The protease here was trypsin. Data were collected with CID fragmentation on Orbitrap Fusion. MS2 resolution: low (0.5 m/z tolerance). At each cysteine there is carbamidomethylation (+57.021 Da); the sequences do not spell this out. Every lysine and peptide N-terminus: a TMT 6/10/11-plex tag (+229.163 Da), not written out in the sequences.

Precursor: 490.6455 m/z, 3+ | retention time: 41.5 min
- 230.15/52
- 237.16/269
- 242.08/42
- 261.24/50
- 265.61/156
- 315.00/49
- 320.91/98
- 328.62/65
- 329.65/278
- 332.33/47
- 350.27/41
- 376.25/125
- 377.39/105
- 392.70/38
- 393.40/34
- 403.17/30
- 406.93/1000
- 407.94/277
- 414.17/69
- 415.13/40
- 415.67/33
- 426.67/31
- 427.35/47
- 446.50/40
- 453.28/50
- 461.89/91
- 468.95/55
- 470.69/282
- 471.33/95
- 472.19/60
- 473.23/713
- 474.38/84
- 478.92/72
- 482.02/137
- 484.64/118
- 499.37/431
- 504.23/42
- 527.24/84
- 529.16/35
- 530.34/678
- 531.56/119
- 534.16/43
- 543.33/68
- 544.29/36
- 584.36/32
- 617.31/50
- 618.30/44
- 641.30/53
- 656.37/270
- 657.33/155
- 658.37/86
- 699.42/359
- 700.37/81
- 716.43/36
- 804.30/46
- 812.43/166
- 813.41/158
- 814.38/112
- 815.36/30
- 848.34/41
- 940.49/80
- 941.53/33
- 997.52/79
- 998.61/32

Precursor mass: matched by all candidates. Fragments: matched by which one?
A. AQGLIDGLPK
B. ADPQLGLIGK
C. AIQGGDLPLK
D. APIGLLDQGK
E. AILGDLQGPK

Result: E, AILGDLQGPK. Matches among the b and y ions: 4 for A, 5 for B, 8 for C, 1 for D and 16 for E.

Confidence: confident, 99%
Labelled peaks:
237.16 → y2²⁺
265.61 → y3²⁺
329.65 → y4²⁺
350.27 → b5²⁺
376.25 → y1
406.93 → b6²⁺
414.17 → b2
461.89 → b7-H2O²⁺
470.69 → b7²⁺
473.23 → y2
474.38 → y2 isotope
484.64 → precursor-H2O³⁺
499.37 → a3 or b8²⁺
527.24 → b3
530.34 → y3
584.36 → b4
658.37 → y4
699.42 → b5
700.37 → b5 isotope
812.43 → b6
940.49 → b7
941.53 → b7 isotope
997.52 → b8
998.61 → b8 isotope